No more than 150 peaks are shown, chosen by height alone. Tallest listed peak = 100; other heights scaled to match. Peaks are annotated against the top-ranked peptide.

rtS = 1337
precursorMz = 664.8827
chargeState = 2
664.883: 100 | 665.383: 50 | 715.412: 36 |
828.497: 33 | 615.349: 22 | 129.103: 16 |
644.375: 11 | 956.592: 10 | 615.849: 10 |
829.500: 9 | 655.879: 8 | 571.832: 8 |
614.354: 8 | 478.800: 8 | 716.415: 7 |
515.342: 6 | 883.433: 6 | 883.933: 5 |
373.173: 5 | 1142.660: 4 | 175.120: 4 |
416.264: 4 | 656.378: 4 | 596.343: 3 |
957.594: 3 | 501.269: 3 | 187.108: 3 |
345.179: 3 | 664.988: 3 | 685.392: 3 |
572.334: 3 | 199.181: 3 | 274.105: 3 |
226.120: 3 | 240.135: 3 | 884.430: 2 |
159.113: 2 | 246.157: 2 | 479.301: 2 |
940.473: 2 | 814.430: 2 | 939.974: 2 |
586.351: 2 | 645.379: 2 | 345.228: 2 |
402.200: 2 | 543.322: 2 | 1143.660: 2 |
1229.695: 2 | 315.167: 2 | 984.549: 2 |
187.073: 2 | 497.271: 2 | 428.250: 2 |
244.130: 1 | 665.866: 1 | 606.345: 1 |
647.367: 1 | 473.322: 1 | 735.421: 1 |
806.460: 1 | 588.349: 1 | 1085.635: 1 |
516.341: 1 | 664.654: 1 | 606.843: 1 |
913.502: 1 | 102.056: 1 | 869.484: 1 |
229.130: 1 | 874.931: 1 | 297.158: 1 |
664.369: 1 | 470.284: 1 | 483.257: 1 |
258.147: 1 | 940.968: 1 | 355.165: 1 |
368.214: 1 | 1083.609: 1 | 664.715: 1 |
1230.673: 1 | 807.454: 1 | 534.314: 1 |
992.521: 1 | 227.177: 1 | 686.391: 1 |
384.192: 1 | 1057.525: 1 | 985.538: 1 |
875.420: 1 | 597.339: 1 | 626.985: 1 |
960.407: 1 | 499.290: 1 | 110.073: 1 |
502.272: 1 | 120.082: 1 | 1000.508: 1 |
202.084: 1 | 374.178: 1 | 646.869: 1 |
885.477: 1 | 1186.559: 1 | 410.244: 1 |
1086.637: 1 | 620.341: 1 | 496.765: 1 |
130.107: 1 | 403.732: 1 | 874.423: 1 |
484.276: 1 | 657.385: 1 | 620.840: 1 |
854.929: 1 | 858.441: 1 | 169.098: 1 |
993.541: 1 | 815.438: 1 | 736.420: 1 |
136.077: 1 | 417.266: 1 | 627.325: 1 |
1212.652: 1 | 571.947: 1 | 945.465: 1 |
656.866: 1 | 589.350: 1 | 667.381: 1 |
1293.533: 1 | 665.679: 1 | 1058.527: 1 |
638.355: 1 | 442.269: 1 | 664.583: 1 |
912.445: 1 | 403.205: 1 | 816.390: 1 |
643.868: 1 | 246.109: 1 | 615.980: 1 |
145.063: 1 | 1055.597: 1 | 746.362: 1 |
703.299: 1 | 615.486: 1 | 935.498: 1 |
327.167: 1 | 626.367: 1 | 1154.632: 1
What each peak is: Imm-E 102.056, internal SG 145.063, a(2) 159.113, b(2)-18 169.098, y(1) 175.120, internal GE 187.073, b(2) 187.108, b(3)-18 226.120, y(2)-17 229.130, internal EK-18 240.135, b(3) 244.130, y(2) 246.157, internal EK 258.147, internal SGE 274.105, internal GEK-18 297.158, internal GEK 315.167, a(4) 345.179, y(3) 345.228, b(4)-18 355.165, b(4) 373.173, b(4)+i 374.178, internal SGEK 402.200, internal SGEK+i 403.205, y(4) 416.264, y(4)+i 417.266, internal GEKL 428.250, internal EKLA 442.269, y(9)-17(2+) 470.284, y(9)(2+) 478.800, y(9)(2+)+i 479.301, b(5)-18 483.257, b(5) 501.269, b(5)+i 502.272, y(10)-18(2+) 534.314, y(10)(2+) 543.322, y(11)(2+) 571.832, y(11)(2+)+i 572.334, b(6)-18 596.343, y(12)-18(2+) 606.345, y(12)-18(2+)+i 606.843, b(6) 614.354, y(12)(2+) 615.349, y(12)(2+)+i 615.849, y(6)-18 626.367, y(6) 644.375, y(6)+i 645.379, precursor-18(2+) 655.879, precursor-18(2+)+i 656.378, precursor(2+) 664.883, precursor(2+)+i 665.383, b(7)-18 667.381, b(7) 685.392, b(7)+i 686.391, y(7) 715.412, y(7)+i 716.415, b(8) 814.430, b(8)+i 815.438, y(8) 828.497, y(8)+i 829.500, b(9) 913.502, y(9) 956.592, y(9)+i 957.594, b(10) 984.549, b(11) 1083.609, y(10) 1085.635, y(10)+i 1086.637, y(11) 1142.660, y(11)+i 1143.660, y(12) 1229.695
Peptide: VSGEKLAEVAVAR, probability 99%
Chemical formula: C57H101N17O19 | Share of listed intensity explained: 82% | Measured neutral mass: 1327.751 Da | Peptide ends: one end was not made by the enzyme | Residues whose order the peaks leave open: none

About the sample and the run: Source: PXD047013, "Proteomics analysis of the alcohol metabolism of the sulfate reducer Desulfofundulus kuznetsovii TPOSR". Sample from Desulfofundulus sp. TPOSR. enzyme=trypsin. Tandem mass spectra were obtained on Orbitrap Exploris 480 by means of HCD fragmentation.